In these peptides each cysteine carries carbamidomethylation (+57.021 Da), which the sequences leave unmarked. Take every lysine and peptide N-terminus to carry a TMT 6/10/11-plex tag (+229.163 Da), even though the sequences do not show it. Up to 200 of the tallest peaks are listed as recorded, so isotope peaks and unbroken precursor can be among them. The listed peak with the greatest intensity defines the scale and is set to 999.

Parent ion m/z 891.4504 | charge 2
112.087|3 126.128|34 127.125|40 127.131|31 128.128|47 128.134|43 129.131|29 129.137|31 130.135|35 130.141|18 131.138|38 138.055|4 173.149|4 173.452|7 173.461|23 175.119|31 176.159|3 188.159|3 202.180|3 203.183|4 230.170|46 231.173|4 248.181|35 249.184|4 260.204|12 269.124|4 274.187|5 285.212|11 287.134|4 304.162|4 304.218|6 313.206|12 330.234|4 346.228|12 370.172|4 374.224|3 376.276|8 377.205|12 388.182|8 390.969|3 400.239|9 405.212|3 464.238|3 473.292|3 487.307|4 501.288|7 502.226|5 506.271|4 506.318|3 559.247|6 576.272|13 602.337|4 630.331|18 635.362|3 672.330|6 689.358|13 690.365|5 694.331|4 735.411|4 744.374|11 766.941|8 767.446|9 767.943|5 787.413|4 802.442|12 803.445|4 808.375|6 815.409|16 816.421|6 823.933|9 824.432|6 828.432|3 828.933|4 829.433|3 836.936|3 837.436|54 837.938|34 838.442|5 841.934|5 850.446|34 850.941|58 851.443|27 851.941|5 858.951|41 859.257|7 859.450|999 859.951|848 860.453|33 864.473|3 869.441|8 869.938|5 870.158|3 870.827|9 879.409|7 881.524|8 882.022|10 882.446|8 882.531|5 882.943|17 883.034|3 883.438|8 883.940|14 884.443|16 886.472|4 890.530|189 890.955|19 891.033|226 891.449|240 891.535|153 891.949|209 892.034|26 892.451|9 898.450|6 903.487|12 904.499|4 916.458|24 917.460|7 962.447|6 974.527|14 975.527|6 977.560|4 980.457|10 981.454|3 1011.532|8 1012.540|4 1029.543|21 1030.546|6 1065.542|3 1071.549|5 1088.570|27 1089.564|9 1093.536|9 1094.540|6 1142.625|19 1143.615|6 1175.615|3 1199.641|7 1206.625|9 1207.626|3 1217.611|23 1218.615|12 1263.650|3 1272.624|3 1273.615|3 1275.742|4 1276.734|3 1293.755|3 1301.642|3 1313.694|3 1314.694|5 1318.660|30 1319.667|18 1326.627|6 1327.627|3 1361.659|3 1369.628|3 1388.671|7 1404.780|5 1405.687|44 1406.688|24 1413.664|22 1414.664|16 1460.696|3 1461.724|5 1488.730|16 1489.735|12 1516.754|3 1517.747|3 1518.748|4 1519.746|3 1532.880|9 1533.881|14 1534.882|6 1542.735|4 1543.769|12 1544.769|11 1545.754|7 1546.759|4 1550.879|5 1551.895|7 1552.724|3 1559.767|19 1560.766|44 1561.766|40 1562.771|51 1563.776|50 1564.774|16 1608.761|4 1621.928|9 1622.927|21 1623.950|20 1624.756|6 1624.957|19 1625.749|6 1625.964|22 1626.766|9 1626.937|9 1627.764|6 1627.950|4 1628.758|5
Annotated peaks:
* 175.119 = y1 +R
* 304.162 = y2 +E
* 405.212 = y3 +T
* 576.272 = y5 +GN
* 689.358 = y6 +L
* 802.442 = y7 +I
* 903.487 = y8 +T
* 974.527 = y9 +A
* 1088.570 = y10 +N
* 1217.611 = y11 +E
* 1318.660 = y12 +T
* 1405.687 = y13 +S
* 377.205 = b1 +M(ox)
* 464.238 = b2 +S
* 694.331 = b4 +TE
* 808.375 = b5 +N
* 879.409 = b6 +A
* 980.457 = b7 +T
* 1093.536 = b8 +I
* 1206.625 = b9 +L
* 1263.650 = b10 +G
* 287.134 = y2-NH3
* 388.182 = y3-NH3
* 502.226 = y4-NH3
* 559.247 = y5-NH3
* 672.330 = y6-NH3
* 1071.549 = y10-NH3
* 1301.642 = y12-NH3
* 1388.671 = y13-NH3
* 400.239 = b2-CH4SO
* 501.288 = b3-CH4SO
* 630.331 = b4-CH4SO
* 744.374 = b5-CH4SO
* 815.409 = b6-CH4SO
* 916.458 = b7-CH4SO
* 962.447 = b7-H2O
* 1029.543 = b8-CH4SO
* 1142.625 = b9-CH4SO
* 1199.641 = b10-CH4SO
* 1313.694 = b11-CH4SO
* 1065.542 = a8
* 859.450 = precursor-CH4SO^2+
* 882.446 = precursor-H2O^2+
* 882.943 = precursor-NH3^2+
* 891.449 = precursor^2+
* 112.087 = imm. R-NH3
* 230.170 = intact tag
* 126.128 = tag reporter
* 127.125 = tag reporter
* 127.131 = tag reporter
* 128.128 = tag reporter
* 128.134 = tag reporter
* 129.131 = tag reporter
* 129.137 = tag reporter
* 130.135 = tag reporter
* 130.141 = tag reporter
* 131.138 = tag reporter
* 231.173 = intact tag 13C
* 690.365 = y6 13C
* 803.445 = y7 13C
* 859.951 = precursor-CH4SO^2+ 13C
* 860.453 = precursor-CH4SO^2+ 13C2
* 883.438 = precursor-NH3^2+ 13C
* 883.940 = precursor-NH3^2+ 13C2
* 884.443 = precursor-NH3^2+ 13C3
* 891.949 = precursor^2+ 13C
* 892.451 = precursor^2+ 13C2
* 917.460 = b7-CH4SO 13C
* 975.527 = y9 13C
* 981.454 = b7 13C
* 1030.546 = b8-CH4SO 13C
* 1089.564 = y10 13C
* 1094.540 = b8 13C
* 1207.626 = b9 13C
* 1218.615 = y11 13C
* 1319.667 = y12 13C
* 1406.688 = y13 13C
Likeliest peptide: M(ox)STENATILGNTER
How sure: very likely, 90%
PTMs: oxidation on M1
Calculated monoisotopic mass: 1780.8828 Da
Intensity explained: 65%
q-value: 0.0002
Neutral mass: 1780.886 Da

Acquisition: Sample species: Homo sapiens. The protease used was trypsin. Instrument = Orbitrap Fusion; fragmentation = HCD.